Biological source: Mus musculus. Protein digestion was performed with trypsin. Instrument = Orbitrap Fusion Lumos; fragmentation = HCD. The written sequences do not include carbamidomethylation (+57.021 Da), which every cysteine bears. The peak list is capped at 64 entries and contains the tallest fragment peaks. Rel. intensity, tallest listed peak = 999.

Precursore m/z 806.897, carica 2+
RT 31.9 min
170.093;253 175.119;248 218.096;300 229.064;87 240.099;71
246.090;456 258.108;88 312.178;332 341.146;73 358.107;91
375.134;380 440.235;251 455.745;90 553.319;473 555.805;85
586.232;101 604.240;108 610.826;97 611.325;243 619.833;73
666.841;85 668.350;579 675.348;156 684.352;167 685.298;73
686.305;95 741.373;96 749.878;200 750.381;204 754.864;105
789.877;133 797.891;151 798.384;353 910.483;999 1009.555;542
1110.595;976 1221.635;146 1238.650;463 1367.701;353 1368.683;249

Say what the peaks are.
y1 +R = 175.119, y2 +H = 312.178, y3 +Q = 440.235, y4 +L = 553.319, y5 +D = 668.350, y6 +K[GG] = 910.483, y6 2+ = 455.745, y7 +V = 1009.555, y8 +T = 1110.595, y8 2+ = 555.805, y9 +Q = 1238.650, y9 2+ = 619.833, y10 +E = 1367.701, y10 2+ = 684.352, y11 2+ +M = 749.878, b2 +NM = 246.090, b3 +E = 375.134, b5 +QT = 604.240, y9-NH3 = 1221.635, y9-H2O 2+ = 610.826, y9-NH3 2+ = 611.325, y10-H2O 2+ = 675.348, b2-NH3 = 229.064, b3-NH3 = 358.107, b5-H2O = 586.232, b6-H2O = 685.298, a2 = 218.096, p-H2O 2+ = 797.891, p-NH3 2+ = 798.384, int(EQ-H2O) = 240.099, int(EQ) = 258.108, y11 2+ 13C = 750.381

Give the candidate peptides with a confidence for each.
1) NMEQTVK[GG]DLQHR - high, 99%

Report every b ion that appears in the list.
b2, b3 and b5.

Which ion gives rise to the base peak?
m/z 910.483, ion y6, the last 6 residues (KDLQHR), charge 1+.

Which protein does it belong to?
Myosin-4 (Myh4, Q5SX39), residues 1789 to 1800; the same sequence is also encoded elsewhere (other genes: 1).